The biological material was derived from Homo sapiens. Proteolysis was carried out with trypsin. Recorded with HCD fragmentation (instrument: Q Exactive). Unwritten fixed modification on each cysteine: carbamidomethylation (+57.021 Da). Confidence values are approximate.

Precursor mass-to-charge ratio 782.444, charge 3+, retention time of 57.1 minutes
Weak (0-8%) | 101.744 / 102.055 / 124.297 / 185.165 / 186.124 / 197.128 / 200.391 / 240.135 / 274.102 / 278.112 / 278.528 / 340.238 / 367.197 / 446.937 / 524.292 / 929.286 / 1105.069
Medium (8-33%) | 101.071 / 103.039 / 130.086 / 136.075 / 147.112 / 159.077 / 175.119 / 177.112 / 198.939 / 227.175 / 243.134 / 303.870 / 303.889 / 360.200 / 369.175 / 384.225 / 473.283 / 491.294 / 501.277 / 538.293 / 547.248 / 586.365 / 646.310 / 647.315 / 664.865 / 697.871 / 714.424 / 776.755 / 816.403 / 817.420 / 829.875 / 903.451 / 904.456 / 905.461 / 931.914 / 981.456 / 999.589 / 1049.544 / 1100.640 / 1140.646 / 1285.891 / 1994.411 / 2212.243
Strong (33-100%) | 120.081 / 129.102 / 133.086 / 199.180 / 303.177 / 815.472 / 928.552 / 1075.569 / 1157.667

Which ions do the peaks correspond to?
175.119 [y1], 360.200 [y3], 473.283 [y4], 586.365 [y5], 714.424 [y6], 815.472 [y7], 928.552 [y8], 999.589 [y9], 1100.640 [y10], 1157.667 [y11], 1075.569 [b11], 538.293 [b11^2], 491.294 [y9-H2O^2], 1140.646 [y11-NH3], 664.865 [b14-H2O^2], 776.755 [precursor-NH3^3], 159.077 [int. GT], 199.180 [int. LL-CO], 227.175 [int. LL], 101.071 [Q immonium], 120.081 [F immonium]

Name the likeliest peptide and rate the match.
1. MRVLVGGGTGFIGTALTQLLNAR (confident, 99%)

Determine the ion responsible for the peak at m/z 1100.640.
m/z 1100.640 is identified as y10, representing the last 10 residues (TALTQLLNAR), charge 1+.

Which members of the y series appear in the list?
y1, y3, y4, y5, y6, y7, y8, y9, y10 and y11.

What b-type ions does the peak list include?
b11.